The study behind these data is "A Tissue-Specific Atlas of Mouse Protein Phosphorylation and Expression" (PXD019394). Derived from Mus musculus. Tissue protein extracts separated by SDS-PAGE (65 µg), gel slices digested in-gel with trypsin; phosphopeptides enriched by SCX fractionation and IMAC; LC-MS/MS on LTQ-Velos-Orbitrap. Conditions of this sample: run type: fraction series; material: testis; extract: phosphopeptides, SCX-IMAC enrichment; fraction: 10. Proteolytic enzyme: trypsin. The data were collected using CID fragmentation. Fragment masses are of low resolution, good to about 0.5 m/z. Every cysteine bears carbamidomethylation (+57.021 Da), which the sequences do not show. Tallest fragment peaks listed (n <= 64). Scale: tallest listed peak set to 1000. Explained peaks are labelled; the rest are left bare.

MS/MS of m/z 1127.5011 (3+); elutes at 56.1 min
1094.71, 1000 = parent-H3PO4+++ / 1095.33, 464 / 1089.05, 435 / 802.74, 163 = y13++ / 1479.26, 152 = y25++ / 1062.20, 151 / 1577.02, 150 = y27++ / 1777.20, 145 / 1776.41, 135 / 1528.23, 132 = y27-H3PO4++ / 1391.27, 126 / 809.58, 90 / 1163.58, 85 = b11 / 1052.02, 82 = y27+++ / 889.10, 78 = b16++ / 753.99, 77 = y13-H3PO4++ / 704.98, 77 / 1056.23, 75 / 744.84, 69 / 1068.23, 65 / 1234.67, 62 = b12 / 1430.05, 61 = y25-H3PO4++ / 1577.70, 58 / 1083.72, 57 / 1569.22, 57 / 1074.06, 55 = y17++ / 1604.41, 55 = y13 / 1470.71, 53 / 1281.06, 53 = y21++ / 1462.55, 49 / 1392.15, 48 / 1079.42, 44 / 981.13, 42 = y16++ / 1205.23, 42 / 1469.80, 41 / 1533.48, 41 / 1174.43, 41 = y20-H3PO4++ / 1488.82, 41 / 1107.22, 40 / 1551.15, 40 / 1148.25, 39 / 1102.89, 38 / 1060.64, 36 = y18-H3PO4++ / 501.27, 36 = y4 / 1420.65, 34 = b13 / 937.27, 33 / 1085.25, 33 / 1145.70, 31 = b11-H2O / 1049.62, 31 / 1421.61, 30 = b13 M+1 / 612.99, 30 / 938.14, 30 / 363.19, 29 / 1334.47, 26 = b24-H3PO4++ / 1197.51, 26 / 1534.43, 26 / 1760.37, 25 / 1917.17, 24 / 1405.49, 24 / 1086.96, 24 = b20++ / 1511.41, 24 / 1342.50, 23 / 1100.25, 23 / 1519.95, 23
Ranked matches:
  KVPVPEGLDLDAWINEPPSDS(+79.97)ES(+79.97)EDEKPK [possible]
  KVPVPEGLDLDAWINEPPS(+79.97)DSES(+79.97)EDEKPK [unlikely]
  KVPVPEGLDLDAWINEPPS(+79.97)DS(+79.97)ESEDEKPK [unlikely]
The fragments leave the site open.
Protein's organism: Mus musculus
Precursor neutral mass: 3379.481 Da